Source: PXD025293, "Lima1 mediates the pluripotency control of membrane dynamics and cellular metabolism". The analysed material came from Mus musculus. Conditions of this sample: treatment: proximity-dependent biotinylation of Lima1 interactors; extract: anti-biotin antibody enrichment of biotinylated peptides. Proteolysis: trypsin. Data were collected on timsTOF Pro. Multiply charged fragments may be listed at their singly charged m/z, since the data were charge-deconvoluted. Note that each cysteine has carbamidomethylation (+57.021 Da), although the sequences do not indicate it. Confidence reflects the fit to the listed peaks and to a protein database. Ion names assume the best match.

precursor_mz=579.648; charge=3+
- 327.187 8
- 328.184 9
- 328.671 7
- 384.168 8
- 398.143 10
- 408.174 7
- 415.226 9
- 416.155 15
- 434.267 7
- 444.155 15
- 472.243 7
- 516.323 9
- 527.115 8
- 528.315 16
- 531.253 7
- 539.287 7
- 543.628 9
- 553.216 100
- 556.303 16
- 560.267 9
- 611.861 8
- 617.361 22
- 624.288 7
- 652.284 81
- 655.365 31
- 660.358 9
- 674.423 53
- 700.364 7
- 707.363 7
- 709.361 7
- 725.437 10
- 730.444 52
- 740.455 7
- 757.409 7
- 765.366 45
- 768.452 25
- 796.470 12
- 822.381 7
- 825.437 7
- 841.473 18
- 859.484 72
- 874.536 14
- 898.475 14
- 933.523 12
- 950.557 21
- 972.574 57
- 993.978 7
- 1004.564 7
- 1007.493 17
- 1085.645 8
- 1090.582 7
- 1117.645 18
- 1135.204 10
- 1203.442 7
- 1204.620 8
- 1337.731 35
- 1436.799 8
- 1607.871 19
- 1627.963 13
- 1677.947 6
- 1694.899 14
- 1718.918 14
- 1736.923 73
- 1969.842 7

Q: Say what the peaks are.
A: 617.361 y6 | 730.444 y7 | 859.484 y8 | 972.574 y9 | 1085.645 y10 | 1436.799 y13 | 416.155 b3 | 553.216 b4 | 652.284 b5 | 765.366 b6 | 1007.493 b8 | 841.473 y8-H2O | 398.143 b3-H2O | 624.288 a5 | 1736.923 precursor | 472.243 int(ELTQ)

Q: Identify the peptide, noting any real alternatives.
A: HYDHVLIELTQAGLK [99%]

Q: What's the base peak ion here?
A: mz=553.216; ion=b4; description=the first 4 residues (HYDH), charge 1+

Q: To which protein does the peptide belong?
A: DNA replication licensing factor MCM6 (Mcm6, P97311), residues 782 to 796.